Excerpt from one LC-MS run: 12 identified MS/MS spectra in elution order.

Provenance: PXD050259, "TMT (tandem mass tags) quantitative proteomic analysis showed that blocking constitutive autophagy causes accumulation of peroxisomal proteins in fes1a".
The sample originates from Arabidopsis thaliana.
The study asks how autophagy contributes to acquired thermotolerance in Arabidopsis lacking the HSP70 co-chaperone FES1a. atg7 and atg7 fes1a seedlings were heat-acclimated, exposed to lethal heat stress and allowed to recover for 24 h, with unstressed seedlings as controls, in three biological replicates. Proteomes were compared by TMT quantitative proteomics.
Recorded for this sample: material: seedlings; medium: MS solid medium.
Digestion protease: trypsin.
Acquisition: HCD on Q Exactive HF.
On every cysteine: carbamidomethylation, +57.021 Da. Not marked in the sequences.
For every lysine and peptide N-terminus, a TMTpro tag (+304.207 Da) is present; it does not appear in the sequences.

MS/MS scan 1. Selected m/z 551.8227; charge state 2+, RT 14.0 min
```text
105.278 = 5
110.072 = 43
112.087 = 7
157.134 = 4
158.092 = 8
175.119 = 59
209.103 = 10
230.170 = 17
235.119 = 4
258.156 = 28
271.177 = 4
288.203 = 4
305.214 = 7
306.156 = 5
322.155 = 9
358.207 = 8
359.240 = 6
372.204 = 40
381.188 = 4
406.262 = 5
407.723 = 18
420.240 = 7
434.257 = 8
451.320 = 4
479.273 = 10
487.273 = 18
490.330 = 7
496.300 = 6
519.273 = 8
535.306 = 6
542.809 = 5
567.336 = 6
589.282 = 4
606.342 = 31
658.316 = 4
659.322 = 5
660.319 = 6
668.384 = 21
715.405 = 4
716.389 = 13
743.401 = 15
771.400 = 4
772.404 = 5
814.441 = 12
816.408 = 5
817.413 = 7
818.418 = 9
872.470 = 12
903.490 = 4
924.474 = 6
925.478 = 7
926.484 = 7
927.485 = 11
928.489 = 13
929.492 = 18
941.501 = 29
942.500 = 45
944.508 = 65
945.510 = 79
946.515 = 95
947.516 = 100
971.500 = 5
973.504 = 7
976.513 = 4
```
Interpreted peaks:
175.12 → y1
288.20 → y2
359.24 → y3
496.30 → y4
567.34 → y5
668.38 → y6
434.26 → b1
535.31 → b2
606.34 → b3
743.40 → b4
372.20 → b4^2
814.44 → b5
407.72 → b5^2
158.09 → y1-NH3
271.18 → y2-NH3
479.27 → y4-NH3
406.26 → a1
715.41 → a4
542.81 → parent-NH3^2
381.19 → TAHA internal
110.07 → H immonium
112.09 → R-NH3 immonium
305.21 → cleaved tag
Proposed sequence: ETAHAIR picked at isotope +1
P(correct): 99%
Mods: only the fixed ones
Explained intensity: 32%
Observed mass: 1101.631 Da (M+1 peak)

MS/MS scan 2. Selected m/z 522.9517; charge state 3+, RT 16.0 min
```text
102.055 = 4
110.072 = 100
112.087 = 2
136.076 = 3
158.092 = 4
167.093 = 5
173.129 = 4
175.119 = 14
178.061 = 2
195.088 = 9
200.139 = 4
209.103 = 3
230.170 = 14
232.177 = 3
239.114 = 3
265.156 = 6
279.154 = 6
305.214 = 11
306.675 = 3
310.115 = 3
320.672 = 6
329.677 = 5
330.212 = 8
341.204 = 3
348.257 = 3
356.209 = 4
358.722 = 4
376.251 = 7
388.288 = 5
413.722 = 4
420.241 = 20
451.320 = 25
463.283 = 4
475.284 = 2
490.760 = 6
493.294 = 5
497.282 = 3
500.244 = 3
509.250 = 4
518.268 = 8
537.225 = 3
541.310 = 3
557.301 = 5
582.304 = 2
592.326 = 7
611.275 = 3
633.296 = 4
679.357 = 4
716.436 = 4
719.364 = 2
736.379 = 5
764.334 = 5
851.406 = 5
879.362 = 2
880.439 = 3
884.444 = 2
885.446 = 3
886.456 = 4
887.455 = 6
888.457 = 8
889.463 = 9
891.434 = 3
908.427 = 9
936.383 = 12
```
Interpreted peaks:
451.32 → y1
330.21 → y3^2
716.44 → y4
358.72 → y4^2
376.25 → b1
463.28 → b2
592.33 → b3
679.36 → b4
736.38 → b5
851.41 → b6
908.43 → b7
348.26 → a1
880.44 → a7
167.09 → GH-CO internal
195.09 → GH internal
209.10 → HA internal
310.12 → N(+0.98)GH internal
102.06 → E immonium
110.07 → H immonium
305.21 → cleaved tag
Proposed sequence: ASESGN(+0.98)GHAK
P(correct): 99%
Mods: deamidation on N6
Explained intensity: 50%
Observed mass: 1565.833 Da

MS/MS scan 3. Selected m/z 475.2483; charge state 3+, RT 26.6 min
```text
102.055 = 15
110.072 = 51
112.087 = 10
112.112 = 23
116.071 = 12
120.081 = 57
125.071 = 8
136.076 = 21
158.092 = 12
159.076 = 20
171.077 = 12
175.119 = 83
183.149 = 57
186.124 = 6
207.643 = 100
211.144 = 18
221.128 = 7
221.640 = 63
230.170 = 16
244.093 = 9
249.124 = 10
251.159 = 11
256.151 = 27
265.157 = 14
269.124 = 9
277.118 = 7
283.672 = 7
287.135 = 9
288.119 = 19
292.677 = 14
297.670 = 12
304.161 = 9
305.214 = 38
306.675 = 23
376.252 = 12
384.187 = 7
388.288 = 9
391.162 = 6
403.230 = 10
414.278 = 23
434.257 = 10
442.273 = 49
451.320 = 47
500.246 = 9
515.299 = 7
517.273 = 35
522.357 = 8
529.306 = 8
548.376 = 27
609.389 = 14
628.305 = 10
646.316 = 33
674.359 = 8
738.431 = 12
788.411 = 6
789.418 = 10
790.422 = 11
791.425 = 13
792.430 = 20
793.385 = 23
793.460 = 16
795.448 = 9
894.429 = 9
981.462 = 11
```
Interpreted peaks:
175.12 → y1
304.16 → y2
403.23 → y3
517.27 → y4
646.32 → y5
793.39 → y6
894.43 → y7
981.46 → y8
442.27 → b1
221.64 → b1^2
529.31 → b2
265.16 → b2^2
158.09 → y1-NH3
287.14 → y2-NH3
500.25 → y4-NH3
628.31 → y5-H2O
256.15 → b2-H2O^2
306.68 → b3-H2O^2
414.28 → a1
221.13 → TF-CO internal
244.09 → EN internal
249.12 → TF internal
277.12 → FE internal
391.16 → FEN internal
102.06 → E immonium
110.07 → H immonium
112.09 → R-NH3 immonium
120.08 → F immonium
305.21 → cleaved tag
Proposed sequence: HSTFENVER picked at isotope +1
P(correct): 99%
Mods: only the fixed ones
Explained intensity: 52%
Observed mass: 1422.723 Da (M+1 peak)

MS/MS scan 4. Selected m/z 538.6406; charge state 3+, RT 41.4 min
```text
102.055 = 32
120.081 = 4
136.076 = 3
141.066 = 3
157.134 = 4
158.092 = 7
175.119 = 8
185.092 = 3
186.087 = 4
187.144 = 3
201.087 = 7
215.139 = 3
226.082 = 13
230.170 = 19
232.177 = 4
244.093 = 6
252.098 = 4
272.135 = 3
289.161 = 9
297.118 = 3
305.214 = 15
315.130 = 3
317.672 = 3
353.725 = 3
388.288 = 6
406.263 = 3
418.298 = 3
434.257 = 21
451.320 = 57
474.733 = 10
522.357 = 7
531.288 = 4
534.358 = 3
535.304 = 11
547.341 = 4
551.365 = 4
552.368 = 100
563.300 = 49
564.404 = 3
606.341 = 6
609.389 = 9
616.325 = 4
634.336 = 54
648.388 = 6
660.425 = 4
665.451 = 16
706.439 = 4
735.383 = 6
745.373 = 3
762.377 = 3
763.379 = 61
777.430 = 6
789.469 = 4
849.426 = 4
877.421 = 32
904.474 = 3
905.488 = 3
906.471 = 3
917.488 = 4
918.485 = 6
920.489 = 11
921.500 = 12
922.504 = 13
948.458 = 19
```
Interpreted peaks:
451.32 → y1
552.37 → y2
665.45 → y3
434.26 → b1
563.30 → b2
634.34 → b3
763.38 → b4
877.42 → b5
948.46 → b6
534.36 → y2-H2O
616.33 → b3-H2O
745.37 → b4-H2O
406.26 → a1
535.30 → a2
606.34 → a3
735.38 → a4
849.43 → a5
158.09 → NA-CO internal
186.09 → NA internal
187.14 → IT-CO internal
201.09 → EA internal
215.14 → IT internal
226.08 → EN-H2O internal
244.09 → EN internal
297.12 → AEN-H2O internal
315.13 → AEN internal
102.06 → E immonium
305.21 → cleaved tag
Proposed sequence: EEAENAITK picked at isotope +1
P(correct): 99%
Mods: only the fixed ones
Explained intensity: 73%
Observed mass: 1612.900 Da (M+1 peak)

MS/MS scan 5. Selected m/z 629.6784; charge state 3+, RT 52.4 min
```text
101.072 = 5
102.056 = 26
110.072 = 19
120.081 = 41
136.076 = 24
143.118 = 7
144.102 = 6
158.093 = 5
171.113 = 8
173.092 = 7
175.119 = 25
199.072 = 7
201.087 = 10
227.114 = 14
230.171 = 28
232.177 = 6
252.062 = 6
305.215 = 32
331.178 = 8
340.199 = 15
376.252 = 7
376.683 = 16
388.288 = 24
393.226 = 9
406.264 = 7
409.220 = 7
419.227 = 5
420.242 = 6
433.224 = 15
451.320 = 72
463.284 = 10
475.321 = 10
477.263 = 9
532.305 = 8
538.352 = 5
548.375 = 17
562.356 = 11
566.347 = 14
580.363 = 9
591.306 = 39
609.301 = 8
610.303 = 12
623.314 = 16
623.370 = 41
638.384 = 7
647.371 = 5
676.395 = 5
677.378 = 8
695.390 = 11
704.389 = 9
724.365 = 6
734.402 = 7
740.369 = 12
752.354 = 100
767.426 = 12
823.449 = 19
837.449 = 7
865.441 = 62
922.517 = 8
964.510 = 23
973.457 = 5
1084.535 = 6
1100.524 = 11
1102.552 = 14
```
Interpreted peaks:
451.32 → y1
566.35 → y2
623.37 → y3
823.45 → y5
922.52 → y6
406.26 → b1
463.28 → b2
623.31 → b3
752.35 → b4
865.44 → b5
964.51 → b6
734.40 → y4-H2O
724.37 → a4
837.45 → a5
102.06 → E immonium
305.22 → cleaved tag
Proposed sequence: TGCEIVVAEGDK picked at isotope +1
P(correct): 99%
Mods: only the fixed ones
Explained intensity: 44%
Observed mass: 1886.013 Da (M+1 peak)

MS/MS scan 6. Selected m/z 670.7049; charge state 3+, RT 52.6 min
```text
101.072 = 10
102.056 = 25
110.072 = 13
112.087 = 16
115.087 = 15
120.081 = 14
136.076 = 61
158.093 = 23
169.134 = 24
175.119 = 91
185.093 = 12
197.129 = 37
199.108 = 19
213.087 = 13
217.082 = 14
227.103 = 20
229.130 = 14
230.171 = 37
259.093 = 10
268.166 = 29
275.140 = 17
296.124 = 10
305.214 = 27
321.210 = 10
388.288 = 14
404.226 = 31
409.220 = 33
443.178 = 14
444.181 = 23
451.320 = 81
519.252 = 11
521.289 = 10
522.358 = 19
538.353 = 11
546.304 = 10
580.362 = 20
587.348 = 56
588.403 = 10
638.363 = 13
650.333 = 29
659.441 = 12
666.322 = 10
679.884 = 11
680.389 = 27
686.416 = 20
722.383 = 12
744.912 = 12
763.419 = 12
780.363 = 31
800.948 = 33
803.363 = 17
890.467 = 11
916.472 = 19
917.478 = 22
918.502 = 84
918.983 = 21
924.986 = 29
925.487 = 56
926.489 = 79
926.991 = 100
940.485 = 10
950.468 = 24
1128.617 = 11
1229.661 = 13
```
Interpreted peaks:
175.12 → y1
409.22 → y3
722.38 → y6
918.50 → y8
680.39 → y12^2
744.91 → y13^2
521.29 → b2
650.33 → b3
763.42 → b4
546.30 → b7^2
679.88 → b10^2
800.95 → b12^2
158.09 → y1-NH3
229.13 → y2-NH3
1128.62 → y10-NH3
1229.66 → y11-NH3
268.17 → PVA internal
102.06 → E immonium
112.09 → R-NH3 immonium
136.08 → Y immonium
305.21 → cleaved tag
Proposed sequence: SEELTARPVAIEYAR picked at isotope +1
P(correct): 99%
Mods: only the fixed ones
Explained intensity: 36%
Observed mass: 2009.093 Da (M+1 peak)

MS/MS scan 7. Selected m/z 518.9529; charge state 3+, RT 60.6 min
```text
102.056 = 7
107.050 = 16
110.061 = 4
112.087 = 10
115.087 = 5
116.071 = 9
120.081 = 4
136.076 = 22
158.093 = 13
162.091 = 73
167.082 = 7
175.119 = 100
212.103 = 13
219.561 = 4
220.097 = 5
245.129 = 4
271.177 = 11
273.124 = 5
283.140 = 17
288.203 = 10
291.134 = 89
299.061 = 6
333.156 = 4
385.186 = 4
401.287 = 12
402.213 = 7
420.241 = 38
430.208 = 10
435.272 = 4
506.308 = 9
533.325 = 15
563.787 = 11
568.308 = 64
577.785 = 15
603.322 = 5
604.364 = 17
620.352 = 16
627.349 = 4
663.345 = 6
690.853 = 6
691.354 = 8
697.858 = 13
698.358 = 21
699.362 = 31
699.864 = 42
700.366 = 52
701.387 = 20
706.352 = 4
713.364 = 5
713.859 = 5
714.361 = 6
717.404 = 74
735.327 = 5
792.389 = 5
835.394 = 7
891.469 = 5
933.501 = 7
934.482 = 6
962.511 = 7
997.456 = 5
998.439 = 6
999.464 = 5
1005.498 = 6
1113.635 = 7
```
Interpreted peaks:
175.12 → y1
288.20 → y2
401.29 → y3
568.31 → y10^2
420.24 → b1
533.33 → b2
604.36 → b3
158.09 → y1-NH3
271.18 → y2-NH3
627.35 → y5-NH3
835.39 → y7-NH3
1005.50 → y9-NH3
102.06 → E immonium
112.09 → R-NH3 immonium
Proposed sequence: DLAVEGNEIIR with a sodium ion in place of a proton (+21.982 Da); the site is not settled
P(correct): 90%
Observed mass: 1553.837 Da

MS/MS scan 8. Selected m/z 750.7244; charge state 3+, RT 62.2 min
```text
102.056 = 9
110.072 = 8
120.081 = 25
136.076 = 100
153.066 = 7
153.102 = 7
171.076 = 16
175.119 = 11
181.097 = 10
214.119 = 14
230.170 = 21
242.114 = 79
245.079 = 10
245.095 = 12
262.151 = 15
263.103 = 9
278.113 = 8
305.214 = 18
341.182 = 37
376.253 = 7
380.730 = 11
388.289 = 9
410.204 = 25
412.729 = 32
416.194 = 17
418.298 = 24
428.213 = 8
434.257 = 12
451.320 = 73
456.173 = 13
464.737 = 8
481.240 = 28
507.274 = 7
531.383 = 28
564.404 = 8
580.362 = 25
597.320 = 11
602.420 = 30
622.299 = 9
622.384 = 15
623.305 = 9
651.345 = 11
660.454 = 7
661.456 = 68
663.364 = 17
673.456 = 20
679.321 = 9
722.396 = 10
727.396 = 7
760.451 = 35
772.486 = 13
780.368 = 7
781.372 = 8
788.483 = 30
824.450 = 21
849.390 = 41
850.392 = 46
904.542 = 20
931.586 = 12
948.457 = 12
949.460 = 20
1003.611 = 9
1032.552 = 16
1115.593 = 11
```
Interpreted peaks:
451.32 → y1
580.36 → y2
727.40 → y3
824.45 → y4
412.73 → y4^2
418.30 → b1
531.38 → b2
602.42 → b3
673.46 → b4
788.48 → b5
1032.55 → b7
760.45 → y4-CH4SO
380.73 → y4-CH4SO^2
1115.59 → b8-H2O
102.06 → E immonium
136.08 → Y immonium
305.21 → cleaved tag
Proposed sequence: LIAADEDTYEPM(+15.99)EK picked at isotope +1
P(correct): 99%
Mods: oxidation on M12
Explained intensity: 38%
Observed mass: 2249.151 Da (M+1 peak)

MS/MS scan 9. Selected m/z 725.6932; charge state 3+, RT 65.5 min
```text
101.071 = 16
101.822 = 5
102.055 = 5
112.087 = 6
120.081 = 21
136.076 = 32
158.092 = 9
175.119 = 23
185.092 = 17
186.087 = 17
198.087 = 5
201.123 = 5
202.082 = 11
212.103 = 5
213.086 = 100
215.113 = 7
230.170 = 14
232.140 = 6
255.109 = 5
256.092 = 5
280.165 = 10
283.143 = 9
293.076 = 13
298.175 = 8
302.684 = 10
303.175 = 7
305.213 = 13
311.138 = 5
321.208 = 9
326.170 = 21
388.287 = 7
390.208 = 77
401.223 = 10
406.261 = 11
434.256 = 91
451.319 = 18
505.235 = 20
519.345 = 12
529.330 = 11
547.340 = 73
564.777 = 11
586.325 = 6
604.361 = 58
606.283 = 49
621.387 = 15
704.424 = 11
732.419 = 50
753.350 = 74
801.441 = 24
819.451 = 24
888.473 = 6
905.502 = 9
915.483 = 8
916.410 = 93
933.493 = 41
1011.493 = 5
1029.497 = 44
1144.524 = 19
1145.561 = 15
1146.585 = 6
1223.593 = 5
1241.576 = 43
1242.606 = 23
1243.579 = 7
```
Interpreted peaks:
175.12 → y1
232.14 → y2
303.18 → y3
390.21 → y4
505.24 → y5
606.28 → y6
753.35 → y7
916.41 → y8
1029.50 → y9
1144.52 → y10
1241.58 → y11
434.26 → b1
547.34 → b2
604.36 → b3
732.42 → b4
819.45 → b5
933.49 → b6
158.09 → y1-NH3
215.11 → y2-NH3
1011.49 → y9-H2O
529.33 → b2-H2O
801.44 → b5-H2O
915.48 → b6-H2O
406.26 → a1
519.35 → a2
704.42 → a4
905.50 → a6
185.09 → PD-CO internal
186.09 → GQ internal
202.08 → SN internal
212.10 → NP internal
213.09 → PD internal
283.14 → YF-CO internal
311.14 → YF internal
326.17 → PDI internal
101.07 → Q immonium
102.06 → E immonium
112.09 → R-NH3 immonium
120.08 → F immonium
136.08 → Y immonium
305.21 → cleaved tag
Proposed sequence: EIGQSNPDIYFTDSAGR picked at isotope +1
P(correct): 99%
Mods: only the fixed ones
Explained intensity: 84%
Observed mass: 2174.058 Da (M+1 peak)

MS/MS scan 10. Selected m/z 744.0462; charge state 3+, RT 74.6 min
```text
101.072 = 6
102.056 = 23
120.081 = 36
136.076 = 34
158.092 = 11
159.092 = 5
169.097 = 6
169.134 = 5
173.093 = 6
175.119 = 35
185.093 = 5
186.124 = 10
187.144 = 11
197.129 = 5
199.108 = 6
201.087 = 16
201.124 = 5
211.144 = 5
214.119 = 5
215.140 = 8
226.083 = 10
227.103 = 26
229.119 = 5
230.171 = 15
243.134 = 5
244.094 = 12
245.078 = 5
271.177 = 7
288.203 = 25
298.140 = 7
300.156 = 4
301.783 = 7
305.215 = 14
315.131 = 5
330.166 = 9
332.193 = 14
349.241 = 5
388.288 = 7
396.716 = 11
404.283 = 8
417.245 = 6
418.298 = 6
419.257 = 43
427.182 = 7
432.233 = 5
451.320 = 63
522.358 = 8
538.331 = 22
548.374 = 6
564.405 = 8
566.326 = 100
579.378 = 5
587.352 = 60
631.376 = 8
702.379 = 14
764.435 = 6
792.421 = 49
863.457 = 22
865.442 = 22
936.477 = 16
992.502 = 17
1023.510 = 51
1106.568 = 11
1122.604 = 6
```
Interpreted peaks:
175.12 → y1
288.20 → y2
417.25 → y3
587.35 → y5
702.38 → y6
865.44 → y7
936.48 → y8
1023.51 → y9
419.26 → b1
566.33 → b2
792.42 → b4
863.46 → b5
992.50 → b6
158.09 → y1-NH3
271.18 → y2-NH3
538.33 → a2
173.09 → EA-CO internal
186.12 → NV-CO internal
199.11 → PE-CO internal
201.09 → EA internal
214.12 → NV internal
215.14 → LE-CO internal
226.08 → EN-H2O internal
227.10 → PE internal
243.13 → LE internal
244.09 → EN internal
298.14 → PEA internal
300.16 → GLE internal
315.13 → AEN internal
427.18 → PEAE internal
102.06 → E immonium
120.08 → F immonium
136.08 → Y immonium
305.22 → cleaved tag
Proposed sequence: NFPEAENVSAYDGLELR picked at isotope +2
P(correct): 99%
Mods: only the fixed ones
Explained intensity: 73%
Observed mass: 2229.117 Da (M+2 peak)

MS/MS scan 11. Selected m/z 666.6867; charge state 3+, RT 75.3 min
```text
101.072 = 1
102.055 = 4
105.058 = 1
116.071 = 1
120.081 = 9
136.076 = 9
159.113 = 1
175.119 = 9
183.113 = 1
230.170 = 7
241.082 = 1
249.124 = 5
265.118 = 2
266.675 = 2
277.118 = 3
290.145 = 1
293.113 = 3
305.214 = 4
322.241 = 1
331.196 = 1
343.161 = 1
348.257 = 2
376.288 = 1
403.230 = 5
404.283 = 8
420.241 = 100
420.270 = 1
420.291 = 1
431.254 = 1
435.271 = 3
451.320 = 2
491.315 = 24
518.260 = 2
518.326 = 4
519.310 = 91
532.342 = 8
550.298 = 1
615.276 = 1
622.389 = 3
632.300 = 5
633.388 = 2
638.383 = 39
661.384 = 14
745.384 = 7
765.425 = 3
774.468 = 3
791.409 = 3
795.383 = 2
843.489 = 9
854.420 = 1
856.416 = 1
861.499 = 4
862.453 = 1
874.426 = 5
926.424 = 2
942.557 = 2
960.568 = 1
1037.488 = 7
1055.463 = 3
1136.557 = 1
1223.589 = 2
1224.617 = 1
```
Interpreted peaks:
175.12 → y1
290.15 → y2
403.23 → y3
518.26 → y4
632.30 → y5
745.38 → y6
874.43 → y7
1037.49 → y8
1136.56 → y9
1223.59 → y10
404.28 → b1
532.34 → b2
661.38 → b3
774.47 → b4
861.50 → b5
960.57 → b6
615.28 → y5-NH3
856.42 → y7-H2O
843.49 → b5-H2O
942.56 → b6-H2O
376.29 → a1
633.39 → a3
343.16 → IND internal
101.07 → Q immonium
102.06 → E immonium
136.08 → Y immonium
305.21 → cleaved tag
Proposed sequence: VQELSVYEINDLDR picked at isotope +1
P(correct): 99%
Mods: only the fixed ones
Explained intensity: 26%
Observed mass: 1997.038 Da (M+1 peak)

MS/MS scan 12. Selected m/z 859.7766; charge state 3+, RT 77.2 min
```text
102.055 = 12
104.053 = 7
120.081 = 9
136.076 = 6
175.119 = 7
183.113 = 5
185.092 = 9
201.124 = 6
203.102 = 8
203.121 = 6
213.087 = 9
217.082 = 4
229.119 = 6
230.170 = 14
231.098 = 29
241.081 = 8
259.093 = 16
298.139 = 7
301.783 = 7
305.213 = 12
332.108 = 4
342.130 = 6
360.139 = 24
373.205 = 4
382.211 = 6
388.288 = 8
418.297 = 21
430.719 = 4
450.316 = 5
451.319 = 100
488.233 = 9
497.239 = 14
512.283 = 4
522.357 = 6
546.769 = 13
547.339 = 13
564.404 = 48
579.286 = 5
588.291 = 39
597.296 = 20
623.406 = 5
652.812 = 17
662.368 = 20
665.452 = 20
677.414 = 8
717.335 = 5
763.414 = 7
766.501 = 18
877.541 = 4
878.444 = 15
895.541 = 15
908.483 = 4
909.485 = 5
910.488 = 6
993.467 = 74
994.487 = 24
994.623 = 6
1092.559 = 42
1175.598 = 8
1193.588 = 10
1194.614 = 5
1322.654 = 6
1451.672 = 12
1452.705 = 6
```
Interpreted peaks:
451.32 → y1
564.40 → y2
665.45 → y3
766.50 → y4
895.54 → y5
418.30 → b1
547.34 → b2
662.37 → b3
763.41 → b4
878.44 → b5
993.47 → b6
1193.59 → b8
1451.67 → b10
877.54 → y5-H2O
183.11 → VT-H2O internal
185.09 → TT-H2O internal
201.12 → VT internal
203.10 → TT internal
213.09 → TE-H2O internal
217.08 → DT internal
229.12 → VE internal
231.10 → TE internal
241.08 → EE-H2O internal
259.09 → EE internal
332.11 → DTD internal
342.13 → TEE-H2O internal
360.14 → TEE internal
102.06 → E immonium
104.05 → M immonium
305.21 → cleaved tag
Proposed sequence: IEDTDDVTEEMVETTLK picked at isotope +1
P(correct): 99%
Mods: only the fixed ones
Explained intensity: 61%
Observed mass: 2576.308 Da (M+1 peak)